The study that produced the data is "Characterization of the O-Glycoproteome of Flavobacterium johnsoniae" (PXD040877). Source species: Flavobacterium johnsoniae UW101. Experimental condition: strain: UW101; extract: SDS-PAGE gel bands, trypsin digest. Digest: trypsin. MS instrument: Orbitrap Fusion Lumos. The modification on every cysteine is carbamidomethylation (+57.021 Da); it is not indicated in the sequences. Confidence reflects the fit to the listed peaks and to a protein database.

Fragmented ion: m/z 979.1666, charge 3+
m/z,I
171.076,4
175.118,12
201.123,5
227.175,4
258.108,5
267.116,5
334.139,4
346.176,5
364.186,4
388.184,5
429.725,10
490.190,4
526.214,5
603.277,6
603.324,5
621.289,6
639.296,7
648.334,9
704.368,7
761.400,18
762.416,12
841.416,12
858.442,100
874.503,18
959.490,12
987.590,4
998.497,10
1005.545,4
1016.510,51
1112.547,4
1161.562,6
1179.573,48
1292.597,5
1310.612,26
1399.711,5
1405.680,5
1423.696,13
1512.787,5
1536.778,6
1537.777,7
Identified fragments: 858.442 [y9]; 1016.510 [y11]; 1179.573 [y12]; 1310.612 [y13]; 1423.696 [y14]; 959.490 [y10]; 175.118 [y1]; 841.416 [y9-NH3]; 998.497 [y11-H2O]; 429.725 [y9^2+]; 1537.777 [y15 13C]; 704.368 [y7]; 639.296 [b6]; 1161.562 [y12-H2O]; 621.289 [b6-H2O]; 1536.778 [y15]; 603.324 [y6]; 1512.787 [b14]; 1399.711 [b13]; 1292.597 [y13-H2O]; 388.184 [int SN(deam)GK]; 201.123 [b2]; 1405.680 [y14-H2O]; 346.176 [int SYI-H2O]; 227.175 [int LL]; 364.186 [int SYI]
Leading candidate: ISSTSYISN(deam)GKFLLLMYGTPGTNSGAVR, probability 70%
Measured neutral mass: 2934.478 Da